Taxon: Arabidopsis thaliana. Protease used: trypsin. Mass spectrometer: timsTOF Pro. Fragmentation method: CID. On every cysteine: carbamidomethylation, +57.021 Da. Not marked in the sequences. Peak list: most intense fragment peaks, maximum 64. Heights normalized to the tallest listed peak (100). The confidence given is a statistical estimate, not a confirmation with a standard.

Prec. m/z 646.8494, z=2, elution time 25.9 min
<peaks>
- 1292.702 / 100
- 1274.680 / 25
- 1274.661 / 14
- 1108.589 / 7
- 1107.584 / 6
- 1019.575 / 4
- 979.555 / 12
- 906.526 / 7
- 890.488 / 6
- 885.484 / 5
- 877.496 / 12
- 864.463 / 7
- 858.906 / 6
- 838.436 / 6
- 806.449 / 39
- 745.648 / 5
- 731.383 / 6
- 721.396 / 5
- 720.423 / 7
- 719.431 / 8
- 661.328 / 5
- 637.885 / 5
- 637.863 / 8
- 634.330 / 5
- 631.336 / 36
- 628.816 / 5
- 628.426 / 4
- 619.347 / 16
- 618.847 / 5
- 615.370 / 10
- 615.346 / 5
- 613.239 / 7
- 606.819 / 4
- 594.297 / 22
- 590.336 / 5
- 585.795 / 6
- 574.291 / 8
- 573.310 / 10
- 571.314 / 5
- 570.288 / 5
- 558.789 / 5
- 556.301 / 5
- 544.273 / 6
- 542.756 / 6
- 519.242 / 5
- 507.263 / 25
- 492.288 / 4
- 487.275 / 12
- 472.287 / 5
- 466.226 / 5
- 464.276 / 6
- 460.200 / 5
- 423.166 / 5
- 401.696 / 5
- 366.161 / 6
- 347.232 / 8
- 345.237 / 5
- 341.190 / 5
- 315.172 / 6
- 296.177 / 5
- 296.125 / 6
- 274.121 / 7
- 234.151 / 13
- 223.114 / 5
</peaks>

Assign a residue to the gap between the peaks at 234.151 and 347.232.
The spacing of 113.081 matches leucine or isoleucine (L/I), whose residue mass is 113.084.

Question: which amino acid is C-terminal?
Lysine (K)

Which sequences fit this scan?
1) GKETASVLCLSK 99%

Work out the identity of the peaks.
- y2+, 234.15
- b3+, 315.17
- y3+, 347.23
- y4+, 507.26
- b6+, 574.29
- y6+, 719.43
- y7+, 806.45
- y8+, 877.50
- y10+, 1107.58
- y10+ 13C, 1108.59
- precursor+, 1292.70